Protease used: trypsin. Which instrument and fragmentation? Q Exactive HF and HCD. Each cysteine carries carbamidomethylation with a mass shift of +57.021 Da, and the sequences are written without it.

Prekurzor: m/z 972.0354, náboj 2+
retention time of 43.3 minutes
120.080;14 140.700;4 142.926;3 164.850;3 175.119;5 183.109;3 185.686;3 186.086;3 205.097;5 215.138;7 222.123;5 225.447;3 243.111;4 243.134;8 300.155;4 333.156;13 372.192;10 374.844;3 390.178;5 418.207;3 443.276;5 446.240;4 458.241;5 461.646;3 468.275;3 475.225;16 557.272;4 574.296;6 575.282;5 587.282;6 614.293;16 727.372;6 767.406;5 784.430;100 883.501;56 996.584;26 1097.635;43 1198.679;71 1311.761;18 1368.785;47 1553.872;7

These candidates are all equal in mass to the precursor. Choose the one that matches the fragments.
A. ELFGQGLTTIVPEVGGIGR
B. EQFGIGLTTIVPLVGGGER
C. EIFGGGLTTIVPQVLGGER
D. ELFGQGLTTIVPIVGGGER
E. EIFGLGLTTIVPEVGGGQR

Option D, ELFGQGLTTIVPIVGGGER. Matched b and y ions per candidate: 11 for A, 12 for B, 4 for C, 14 for D and 3 for E.

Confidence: 99%
Matched peaks:
| m/z | ion |
|---|---|
| 120.08 | imm(F) |
| 175.12 | y1 |
| 186.09 | int. GQ |
| 205.10 | int. FG |
| 215.14 | a2 |
| 243.11 | int. GQG |
| 243.13 | b2 |
| 333.16 | int. FGQ |
| 372.19 | b3-H2O |
| 390.18 | int. FGQG |
| 418.21 | y4 |
| 446.24 | int. LFGQ |
| 475.23 | y5 |
| 557.27 | b5-H2O |
| 574.30 | y6 |
| 575.28 | b5 |
| 614.29 | b6-H2O |
| 727.37 | b7-H2O |
| 767.41 | y8-NH3 |
| 784.43 | y8 |
| 883.50 | y9 |
| 996.58 | y10 |
| 1097.64 | y11 |
| 1198.68 | y12 |
| 1311.76 | y13 |
| 1368.79 | y14 |
| 1553.87 | y16 |